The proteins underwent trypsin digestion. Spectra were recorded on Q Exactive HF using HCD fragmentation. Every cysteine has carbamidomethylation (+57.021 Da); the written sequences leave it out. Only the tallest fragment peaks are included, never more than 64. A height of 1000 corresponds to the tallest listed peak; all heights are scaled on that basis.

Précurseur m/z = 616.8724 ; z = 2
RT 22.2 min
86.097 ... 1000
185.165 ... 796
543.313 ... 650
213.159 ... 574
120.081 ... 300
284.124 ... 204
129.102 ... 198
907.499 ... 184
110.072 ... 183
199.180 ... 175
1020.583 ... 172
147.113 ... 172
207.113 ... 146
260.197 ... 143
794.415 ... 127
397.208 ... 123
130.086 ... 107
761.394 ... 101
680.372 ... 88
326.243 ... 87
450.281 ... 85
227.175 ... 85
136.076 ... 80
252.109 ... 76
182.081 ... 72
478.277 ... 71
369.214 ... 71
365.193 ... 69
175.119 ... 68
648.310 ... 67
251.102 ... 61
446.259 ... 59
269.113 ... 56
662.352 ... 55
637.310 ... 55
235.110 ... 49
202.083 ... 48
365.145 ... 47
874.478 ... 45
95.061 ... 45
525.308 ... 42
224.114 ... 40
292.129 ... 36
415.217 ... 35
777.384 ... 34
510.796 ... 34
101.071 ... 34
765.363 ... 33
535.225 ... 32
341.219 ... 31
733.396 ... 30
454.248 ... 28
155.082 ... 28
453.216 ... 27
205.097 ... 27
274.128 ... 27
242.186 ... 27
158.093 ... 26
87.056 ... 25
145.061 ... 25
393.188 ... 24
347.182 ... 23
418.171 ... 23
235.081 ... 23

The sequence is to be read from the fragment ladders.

The precursor ion (m/z 616.8724, charge 2+) has a neutral mass of 1231.730 Da.

From the C-terminus, the y series, with water plus one proton (19.018) as its origin:
y1 147.113: +128.095 = K
y2 260.197: +113.084 = L/I
y? 446.259: +186.062 = possibly W, or A + D, or E + G (order not shown)
y? 543.313: +97.054 = P
y? 680.372: +137.059 = H
y? 794.415: +114.043 = N
y? 907.499: +113.084 = L/I
y? 1020.583: +113.084 = L/I
Whole peptide (MH+) minus the last y ion: 212.15 = possibly L/I + V (order not shown)

b ladder, read from the N-terminal end, beginning with a proton (1.007):
b2 213.159: +212.152 = possibly L/I + V (order not shown)
b3 326.243: +113.084 = L/I

From these steps alone: {212.152}LLNHP{186.062}LK. Each L may be isoleucine.

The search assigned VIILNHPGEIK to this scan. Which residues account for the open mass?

Gap 212.152 -> VI (212.152)
Gap 186.062 -> GE (186.064)
Its calculated mass is 1231.729 Da, and the precursor gives 1231.730.

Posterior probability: 99%
Labelled peaks: 86.10 is Imm-L/I | 185.17 is a2+ | 543.31 is y5+ | 213.16 is b2+ | 284.12 is internal-PGE | 129.10 is y1-H2O+ | 907.50 is y8+ | 110.07 is Imm-H | 199.18 is internal-II-CO | 1020.58 is y9+ | 147.11 is y1+ | 260.20 is y2+ | 794.42 is y7+ | 397.21 is internal-PGEI | 130.09 is y1-NH3+ | 680.37 is y6+ | 326.24 is b3+ | 227.18 is internal-II | 252.11 is internal-NH | 478.28 is internal-ILNH | 365.19 is internal-LNH | 446.26 is y4+ | 525.31 is y5-H2O+ | 224.11 is internal-NH-CO | 777.38 is y7-NH3+ | 510.80 is y9++ | 341.22 is internal-ILN | 454.25 is y8++ | 155.08 is internal-PG | 242.19 is y2-H2O+ | 87.06 is Imm-N